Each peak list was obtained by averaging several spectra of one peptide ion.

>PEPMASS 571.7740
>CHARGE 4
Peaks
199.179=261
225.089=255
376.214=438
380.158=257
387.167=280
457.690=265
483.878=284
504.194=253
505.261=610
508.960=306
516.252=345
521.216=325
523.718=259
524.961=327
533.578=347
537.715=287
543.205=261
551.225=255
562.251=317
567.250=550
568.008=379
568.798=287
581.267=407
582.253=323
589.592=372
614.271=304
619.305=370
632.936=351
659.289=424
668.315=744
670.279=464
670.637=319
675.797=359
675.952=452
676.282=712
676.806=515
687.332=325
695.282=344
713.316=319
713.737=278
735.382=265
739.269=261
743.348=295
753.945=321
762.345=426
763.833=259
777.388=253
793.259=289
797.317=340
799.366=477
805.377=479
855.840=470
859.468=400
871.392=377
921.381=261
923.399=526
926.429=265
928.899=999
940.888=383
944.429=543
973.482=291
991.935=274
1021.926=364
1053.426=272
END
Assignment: KLWDGSGGNNHAIEHYEQTK - 0.99
Chemical formula: C99H146N30O33; Theoretical neutral mass: 2283.0669 Da; Intensity explained: 34%; Backbone bonds with an ion: 12 of 19; Order not fixed by the main ion series: K1-L2, G7-A12, Q18-T19
Assigned peaks: 928.899 = y17++; 668.315 = y5; 505.261 = y4; 567.250 = parent-H2O++++; 676.806 = y11-NH3++; 805.377 = y6; 799.366 = y14++; 376.214 = y3; 762.345 = y13-NH3++; 581.267 = y16+++; 871.392 = y16++; 619.305 = b12++; 1021.926 = y18++; 675.797 = b13++; 687.332 = b6; 713.316 = b19+++; 562.251 = y15+++

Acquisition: The sample was taken from Zea mays. Fragmentation technique: CID.